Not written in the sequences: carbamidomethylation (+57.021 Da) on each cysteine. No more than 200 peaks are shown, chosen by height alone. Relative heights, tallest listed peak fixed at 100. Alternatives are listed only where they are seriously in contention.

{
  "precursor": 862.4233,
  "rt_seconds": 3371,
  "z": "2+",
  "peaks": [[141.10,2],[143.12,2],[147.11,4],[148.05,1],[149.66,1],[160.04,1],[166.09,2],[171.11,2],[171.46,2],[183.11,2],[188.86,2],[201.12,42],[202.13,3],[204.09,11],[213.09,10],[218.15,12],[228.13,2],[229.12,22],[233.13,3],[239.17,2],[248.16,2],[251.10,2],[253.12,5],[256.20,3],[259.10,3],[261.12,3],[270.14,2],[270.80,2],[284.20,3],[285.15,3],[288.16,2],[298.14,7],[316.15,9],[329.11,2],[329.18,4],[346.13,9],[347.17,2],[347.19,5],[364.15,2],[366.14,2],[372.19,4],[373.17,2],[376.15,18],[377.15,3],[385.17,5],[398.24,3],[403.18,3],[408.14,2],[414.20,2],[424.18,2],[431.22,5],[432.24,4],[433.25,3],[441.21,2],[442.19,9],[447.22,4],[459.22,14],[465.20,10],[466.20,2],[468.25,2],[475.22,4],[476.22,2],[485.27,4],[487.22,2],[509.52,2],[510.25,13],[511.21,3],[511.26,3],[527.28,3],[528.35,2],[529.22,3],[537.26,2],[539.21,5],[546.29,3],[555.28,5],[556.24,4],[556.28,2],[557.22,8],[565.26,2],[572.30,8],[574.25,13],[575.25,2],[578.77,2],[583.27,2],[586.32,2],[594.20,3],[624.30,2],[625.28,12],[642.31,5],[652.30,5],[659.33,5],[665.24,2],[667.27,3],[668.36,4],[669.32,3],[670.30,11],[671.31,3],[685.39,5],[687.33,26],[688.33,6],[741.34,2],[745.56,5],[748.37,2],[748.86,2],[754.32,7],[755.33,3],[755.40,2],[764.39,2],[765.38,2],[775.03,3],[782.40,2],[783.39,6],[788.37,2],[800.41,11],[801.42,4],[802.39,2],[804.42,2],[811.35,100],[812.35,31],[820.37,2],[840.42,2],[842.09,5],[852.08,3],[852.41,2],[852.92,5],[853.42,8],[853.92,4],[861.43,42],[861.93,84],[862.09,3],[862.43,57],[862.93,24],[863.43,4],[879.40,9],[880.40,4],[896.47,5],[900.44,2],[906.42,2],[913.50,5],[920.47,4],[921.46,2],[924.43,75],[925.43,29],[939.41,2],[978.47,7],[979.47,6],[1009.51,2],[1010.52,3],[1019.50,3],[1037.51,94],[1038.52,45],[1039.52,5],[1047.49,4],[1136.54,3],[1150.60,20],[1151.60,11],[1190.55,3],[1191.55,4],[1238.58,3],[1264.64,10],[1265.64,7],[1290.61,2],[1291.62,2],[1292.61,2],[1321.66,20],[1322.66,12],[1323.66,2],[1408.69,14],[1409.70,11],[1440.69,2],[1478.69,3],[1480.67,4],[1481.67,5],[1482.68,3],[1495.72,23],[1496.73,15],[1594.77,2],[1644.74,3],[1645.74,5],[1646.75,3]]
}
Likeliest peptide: DISSGNILLGEDYEAK
Probability: 99%
PTMs: none; Formula: C74H118N18O29; Calculated monoisotopic mass: 1722.8312 Da; Mass error: +0.5 ppm; Intensity explained: 60%; Cleavages seen: 14 of 15; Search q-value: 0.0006; Observed mass: 1722.832 Da; Residues whose order the peaks leave open: D1-I2
Fragment ions: y1 at 147.11 | y2 at 218.15 | y3 at 347.19 | y4 at 510.25 | y5 at 625.28 | y6 at 754.32 | y7 at 811.35 | y8 at 924.43 | y9 at 1037.51 | y10 at 1150.60 | y11 at 1264.64 | y12 at 1321.66 | y13 at 1408.69 | y14 at 1495.72 | y14 2+ at 748.37 | b2 at 229.12 | b3 at 316.15 | b4 at 403.18 | b6 at 574.25 | b7 at 687.33 | b8 at 800.41 | b9 at 913.50 | y3-H2O at 329.18 | y8-H2O at 906.42 | y9-H2O at 1019.50 | y14-NH3 at 1478.69 | b3-H2O at 298.14 | b4-H2O at 385.17 | b5-H2O at 442.19 | b6-H2O at 556.24 | b6-NH3 at 557.22 | b7-H2O at 669.32 | b7-NH3 at 670.30 | b8-H2O at 782.40 | b8-NH3 at 783.39 | b9-NH3 at 896.47 | a2 at 201.12 | a3 at 288.16 | a7 at 659.33 | parent-H2O 2+ at 853.42 | internal LG-CO at 143.12 | internal LG at 171.11 | internal NI at 228.13 | internal SGN at 259.10 | internal LLG at 284.20 | internal GNI at 285.15 | internal SSGN at 346.13 | internal YEA at 364.15 | internal SGNI at 372.19 | internal GNIL at 398.24 | internal EDY at 408.14 | a2 13C at 202.13 | y4 13C at 511.26 | b6 13C at 575.25 | b7-NH3 13C at 671.31 | b7 13C at 688.33 | y14 2+ 13C at 748.86 | y6 13C at 755.33 | b8 13C at 801.42 | y7 13C at 812.35 | parent-H2O 2+ 13C at 853.92 | y8 13C at 925.43 | y9 13C at 1038.52 | y9 13C2 at 1039.52 | y10 13C at 1151.60 | y11 13C at 1265.64 | y12 13C at 1322.66 | y12 13C2 at 1323.66 | y13 13C at 1409.70 | y14 13C at 1496.73

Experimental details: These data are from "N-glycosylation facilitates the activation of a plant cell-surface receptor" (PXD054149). This one is from Arabidopsis thaliana. The study investigates how N-glycosylation of the plant receptor kinase MIK2 promotes recognition of SCOOP peptides and co-receptor BAK1 binding. MIK2-HA was immunopurified from transgenic Arabidopsis seedlings and its N-glycosylation sites were mapped by LC-MS/MS; a single run is provided. The sample: material: seedlings, MIK2-HA gel band; genotype: 35S::MIK2-HA overexpression; time: 2 weeks; medium: 1/2 MS plates; extract: anti-HA immunoprecipitation, in-gel trypsin digest. The proteins were cleaved with trypsin. Mass spectrometer: Orbitrap Fusion Lumos. Fragmentation method: HCD.